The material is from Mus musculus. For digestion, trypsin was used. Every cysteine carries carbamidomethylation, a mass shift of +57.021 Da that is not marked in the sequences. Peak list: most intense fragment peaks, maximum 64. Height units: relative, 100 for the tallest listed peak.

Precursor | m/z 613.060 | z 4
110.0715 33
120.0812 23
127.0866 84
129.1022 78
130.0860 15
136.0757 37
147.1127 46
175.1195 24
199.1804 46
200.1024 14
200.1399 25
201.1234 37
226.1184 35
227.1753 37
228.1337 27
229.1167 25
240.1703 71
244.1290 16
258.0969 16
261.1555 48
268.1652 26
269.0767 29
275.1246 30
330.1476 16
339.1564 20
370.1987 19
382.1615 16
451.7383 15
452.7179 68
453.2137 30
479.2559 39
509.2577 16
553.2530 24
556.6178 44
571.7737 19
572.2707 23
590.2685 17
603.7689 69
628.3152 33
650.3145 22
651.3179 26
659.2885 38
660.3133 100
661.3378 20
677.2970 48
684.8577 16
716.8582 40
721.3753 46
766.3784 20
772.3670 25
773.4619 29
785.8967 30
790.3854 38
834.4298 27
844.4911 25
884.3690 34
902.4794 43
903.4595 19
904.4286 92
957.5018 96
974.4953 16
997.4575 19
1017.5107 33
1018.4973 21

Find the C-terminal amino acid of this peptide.
Lysine (K)

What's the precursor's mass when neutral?
M = (m/z − 1.00728) × 4 = 2448.211 Da.

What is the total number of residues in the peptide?
Residue count: 22.

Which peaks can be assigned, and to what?
147.1127 y1, 261.1555 y2, 766.3784 y7, 553.2530 y10^2, 603.7689 y11^2, 660.3133 y12^2, 716.8582 y13^2, 275.1246 b2, 590.2685 b5, 677.2970 b6, 339.1564 b6^2, 790.3854 b7, 904.4286 b8, 452.7179 b8^2, 1017.5107 b9, 509.2577 b9^2, 129.1022 y1-H2O, 130.0860 y1-NH3, 244.1290 y2-NH3, 571.7737 y11-CH4SO^2, 628.3152 y12-CH4SO^2, 651.3179 y12-H2O^2, 684.8577 y13-CH4SO^2, 370.1987 b3-H2O, 229.1167 b4-H2O^2, 659.2885 b6-H2O, 330.1476 b6-H2O^2, 772.3670 b7-H2O, 199.1804 int. LI-CO, 200.1399 int. LN-CO, 201.1234 int. LS, 227.1753 int. LI, 228.1337 int. LN, 110.0715 imm. H, 572.2707 y11-CH4SO^2 isotope

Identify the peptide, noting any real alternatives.
- HHLSDSLNLIITSDHGM(ox)TTVNK (99%)

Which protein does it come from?
Ectonucleotide pyrophosphatase/phosphodiesterase family member 7 (Enpp7, Q3TIW9), residues 230 to 251.

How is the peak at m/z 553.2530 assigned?
m/z 553.2530, ion y10^2, the last 10 residues (SDHGMTTVNK), charge 2+.